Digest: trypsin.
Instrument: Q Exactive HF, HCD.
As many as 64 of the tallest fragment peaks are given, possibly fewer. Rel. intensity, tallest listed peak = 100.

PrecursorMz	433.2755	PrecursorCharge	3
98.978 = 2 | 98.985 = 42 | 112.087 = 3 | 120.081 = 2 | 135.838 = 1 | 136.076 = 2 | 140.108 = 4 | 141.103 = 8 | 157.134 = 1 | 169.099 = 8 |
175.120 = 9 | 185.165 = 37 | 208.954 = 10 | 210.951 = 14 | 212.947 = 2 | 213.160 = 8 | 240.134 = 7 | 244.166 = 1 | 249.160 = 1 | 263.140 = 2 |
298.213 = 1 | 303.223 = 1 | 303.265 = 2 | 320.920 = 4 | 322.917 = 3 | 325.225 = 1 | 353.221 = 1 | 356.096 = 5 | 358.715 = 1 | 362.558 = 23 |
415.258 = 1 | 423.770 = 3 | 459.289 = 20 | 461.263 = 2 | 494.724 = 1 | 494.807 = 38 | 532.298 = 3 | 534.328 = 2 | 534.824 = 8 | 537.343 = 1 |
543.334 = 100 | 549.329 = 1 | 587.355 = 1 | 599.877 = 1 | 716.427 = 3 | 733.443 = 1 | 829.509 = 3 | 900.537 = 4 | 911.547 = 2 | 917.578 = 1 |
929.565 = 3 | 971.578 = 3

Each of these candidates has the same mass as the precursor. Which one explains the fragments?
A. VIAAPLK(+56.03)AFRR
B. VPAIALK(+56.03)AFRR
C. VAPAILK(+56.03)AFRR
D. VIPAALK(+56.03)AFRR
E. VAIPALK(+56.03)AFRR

Answer: D (VIPAALK(+56.03)AFRR). Number of matched b and y ions: 7 for A, 7 for B, 5 for C, 10 for D and 7 for E.

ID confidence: 90%
Ions assigned: 543.334: y9++ | 494.807: y8++ | 185.165: a2 | 362.558: y9+++ | 459.289: y7++ | 175.120: y1 | 141.103: internal PA-CO | 169.099: internal PA | 213.160: b2 | 534.824: y9-NH3++ | 240.134: internal PAA | 900.537: y7-NH3 | 532.298: y4-NH3 | 971.578: y8-NH3 | 716.427: y5-NH3 | 112.087: imm R-NH3 | 423.770: y6++ | 829.509: y6-NH3 | 120.081: imm F | 461.263: y3-NH3 | 358.715: y5-NH3++ | 733.443: y5 | 353.221: internal IPAA | 549.329: y4 | 298.213: internal LK(+56.03) | 599.877: y10++ | 537.343: internal PAALK(+56.03) | 415.258: y6-NH3++ | 917.578: y7